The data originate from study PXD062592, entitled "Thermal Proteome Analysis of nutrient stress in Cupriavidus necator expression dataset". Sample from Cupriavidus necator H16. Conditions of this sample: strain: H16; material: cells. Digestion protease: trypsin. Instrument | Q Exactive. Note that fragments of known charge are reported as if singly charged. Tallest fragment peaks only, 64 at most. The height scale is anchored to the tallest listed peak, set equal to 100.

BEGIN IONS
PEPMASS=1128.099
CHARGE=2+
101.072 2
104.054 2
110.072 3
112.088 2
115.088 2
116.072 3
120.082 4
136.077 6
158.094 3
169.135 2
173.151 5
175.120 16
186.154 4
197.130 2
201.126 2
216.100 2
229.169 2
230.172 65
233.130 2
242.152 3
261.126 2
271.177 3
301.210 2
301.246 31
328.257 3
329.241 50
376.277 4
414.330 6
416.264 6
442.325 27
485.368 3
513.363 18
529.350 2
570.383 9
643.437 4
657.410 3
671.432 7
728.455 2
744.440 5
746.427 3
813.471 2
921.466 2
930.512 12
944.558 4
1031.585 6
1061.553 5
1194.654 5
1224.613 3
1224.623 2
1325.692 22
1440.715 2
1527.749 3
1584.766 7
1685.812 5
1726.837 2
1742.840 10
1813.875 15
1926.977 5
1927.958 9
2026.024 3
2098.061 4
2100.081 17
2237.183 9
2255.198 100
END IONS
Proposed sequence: [+229.1629]-VIAGTGSDMYSSISGAIGALR
Confidence: secure
PTMs: a TMT 6/10/11-plex tag on the N-terminus
Molecular formula: C94[13C]4H164N25[15N]O32S
Theoretical neutral mass: 2254.1830 Da
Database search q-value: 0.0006
Measured neutral mass: 2254.183 Da
Peak annotations: y1 = 175.12, y4 = 416.26, y5 = 529.35, y7 = 657.41, y8 = 744.44, y10 = 944.56, y11 = 1031.59, y12 = 1194.65, y13 = 1325.69, y14 = 1440.72, y15 = 1527.75, y16 = 1584.77, y17 = 1685.81, y18 = 1742.84, y19 = 1813.88, y20 = 1926.98, b1 = 329.24, b2 = 442.33, b3 = 513.36, b4 = 570.38, b5 = 671.43, b6 = 728.46, b8 = 930.51, b9 = 1061.55, b10 = 1224.61, b16 = 1726.84, y1-NH3 = 158.09, y2-NH3 = 271.18, a1 = 301.25, a2 = 414.33, a3 = 485.37, a5 = 643.44, precursor = 2255.20, internal SI = 201.13, internal GTG = 216.10, internal IAG = 242.15, imm M = 104.05, imm R-NH3 = 112.09, imm Y = 136.08, tag ion = 230.17